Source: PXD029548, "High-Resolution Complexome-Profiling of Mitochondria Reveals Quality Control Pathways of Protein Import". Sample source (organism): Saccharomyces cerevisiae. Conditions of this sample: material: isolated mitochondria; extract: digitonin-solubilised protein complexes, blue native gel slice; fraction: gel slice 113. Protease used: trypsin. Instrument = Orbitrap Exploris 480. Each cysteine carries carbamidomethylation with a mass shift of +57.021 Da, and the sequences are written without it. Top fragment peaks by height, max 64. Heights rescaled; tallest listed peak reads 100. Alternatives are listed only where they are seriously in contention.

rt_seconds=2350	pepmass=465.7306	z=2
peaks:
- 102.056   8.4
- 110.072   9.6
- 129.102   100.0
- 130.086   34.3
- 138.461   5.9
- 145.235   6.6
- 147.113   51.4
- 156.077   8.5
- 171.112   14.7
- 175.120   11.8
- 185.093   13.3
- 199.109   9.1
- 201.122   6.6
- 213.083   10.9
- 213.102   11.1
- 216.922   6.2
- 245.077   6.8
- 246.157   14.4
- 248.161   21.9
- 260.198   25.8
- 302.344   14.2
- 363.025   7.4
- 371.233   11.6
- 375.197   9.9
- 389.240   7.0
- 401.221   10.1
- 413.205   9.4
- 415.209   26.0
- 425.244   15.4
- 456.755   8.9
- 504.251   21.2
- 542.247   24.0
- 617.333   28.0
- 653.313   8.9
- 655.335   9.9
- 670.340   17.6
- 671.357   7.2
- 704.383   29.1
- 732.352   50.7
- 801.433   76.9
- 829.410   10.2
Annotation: 175.120 = y1 +R, 246.157 = y2 +A, 375.197 = y3 +Q[Deamidated], 504.251 = y4 +E, 617.333 = y5 +L, 732.352 = y6 +D, 829.410 = y7 +P, 415.209 = y7^2, 199.109 = b2 +TP, 171.112 = a2, 102.056 = immonium E
Rank 1: TPDLEQ[Deamidated]AR, 99%
Molecular formula: C38H63N11O16 | Calculated mass: 929.4454 Da | Precursor mass error: +1.3 ppm | Share of listed intensity explained: 26% | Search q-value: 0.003 | Protein: Mitochondrial 2-methylisocitrate lyase ICL2 (ICL2, Q12031) | Location: 434-441 | Taxon: Saccharomyces cerevisiae | Observed mass: 929.447 Da